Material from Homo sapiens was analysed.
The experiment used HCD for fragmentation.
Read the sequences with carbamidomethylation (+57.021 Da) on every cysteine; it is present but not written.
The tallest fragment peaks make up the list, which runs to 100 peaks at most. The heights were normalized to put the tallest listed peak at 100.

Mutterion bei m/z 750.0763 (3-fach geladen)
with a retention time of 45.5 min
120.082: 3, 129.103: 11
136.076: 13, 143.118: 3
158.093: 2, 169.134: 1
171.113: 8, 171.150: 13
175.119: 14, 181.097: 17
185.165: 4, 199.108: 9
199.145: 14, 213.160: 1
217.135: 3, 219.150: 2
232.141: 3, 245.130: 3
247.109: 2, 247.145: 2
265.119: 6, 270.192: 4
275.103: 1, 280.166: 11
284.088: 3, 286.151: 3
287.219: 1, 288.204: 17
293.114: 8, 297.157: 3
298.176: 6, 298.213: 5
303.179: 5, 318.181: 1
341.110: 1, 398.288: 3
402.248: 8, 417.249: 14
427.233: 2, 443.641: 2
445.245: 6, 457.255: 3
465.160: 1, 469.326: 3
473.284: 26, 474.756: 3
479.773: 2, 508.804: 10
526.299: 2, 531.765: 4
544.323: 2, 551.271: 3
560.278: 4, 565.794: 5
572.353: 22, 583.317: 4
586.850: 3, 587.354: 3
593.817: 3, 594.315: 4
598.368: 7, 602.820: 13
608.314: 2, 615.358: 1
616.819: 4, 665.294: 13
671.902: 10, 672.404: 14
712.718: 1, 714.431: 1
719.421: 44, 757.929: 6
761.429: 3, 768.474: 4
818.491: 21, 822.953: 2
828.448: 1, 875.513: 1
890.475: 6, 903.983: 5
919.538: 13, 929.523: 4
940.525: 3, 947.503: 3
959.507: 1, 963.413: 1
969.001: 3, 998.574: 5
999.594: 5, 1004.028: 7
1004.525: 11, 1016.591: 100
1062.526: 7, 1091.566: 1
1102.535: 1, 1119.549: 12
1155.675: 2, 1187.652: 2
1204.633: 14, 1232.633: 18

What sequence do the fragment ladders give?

The precursor's neutral mass is 2247.207 Da, given m/z 750.0763 and charge 3+.

Take water plus a proton (19.018) as the start and read the y series from the C-terminus:
y1 175.119: +156.101 = R
y2 232.141: +57.022 = G
y3 303.179: +71.038 = A
y4 402.248: +99.069 = V
y5 473.284: +71.036 = A
y6 572.353: +99.069 = V
y7 719.421: +147.068 = F
y8 818.491: +99.070 = V
y9 919.538: +101.047 = T
y10 1016.591: +97.053 = P
What remains between the final y ion and the whole peptide (MH+)? 1231.62 = an unresolved gap

b ladder (N-terminus first), start = proton (1.007):
b2 270.192: +269.185 = a gap that may be L/I + R (this step gives no order)
b3 398.288: +128.096 = K
b4 469.326: +71.038 = A
b5 598.368: +129.042 = E
b6 761.429: +163.061 = Y
b7 890.475: +129.046 = E
b8 947.503: +57.028 = G
b9 1062.526: +115.023 = D
b10 1119.549: +57.023 = G
b11 1232.633: +113.084 = L/I

These steps get as far as (269.185 Da)KAEYEGDGLPTVFVAVAGR, leaving the gaps open. Each L may be isoleucine.

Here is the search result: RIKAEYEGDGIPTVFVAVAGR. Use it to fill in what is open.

269.185 = RI (calculated 269.185)
Total: 2247.201 Da calculated, 2247.207 Da from the precursor.

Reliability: confident, 99%
Peak annotations:
  120.082 imm F
  136.076 imm Y
  143.118 int. GI-CO
  158.093 y1-NH3
  171.113 int. GI
  175.119 y1
  181.097 int. PT-H2O
  199.108 int. PT
  219.150 int. VF-CO
  232.141 y2
  247.145 int. VF
  265.119 int. EY-CO
  270.192 b2
  275.103 int. EY-H2O
  280.166 int. PTV-H2O
  286.151 y3-NH3
  293.114 int. EY
  298.176 int. PTV
  303.179 y3
  318.181 int. FVA
  398.288 b3
  402.248 y4
  417.249 int. VFVA
  445.245 int. PTVF
  465.160 int. YEGD
  469.326 b4
  473.284 y5
  508.804 y10²⁺
  531.765 b9²⁺
  551.271 b10-H2O²⁺
  560.278 b10²⁺
  572.353 y6
  598.368 b5
  616.819 b11²⁺
  719.421 y7
  761.429 b6
  818.491 y8
  890.475 b7
  919.538 y9
  947.503 b8
  998.574 y10-H2O
  1016.591 y10
  1062.526 b9
  1119.549 b10
  1204.633 a11
  1232.633 b11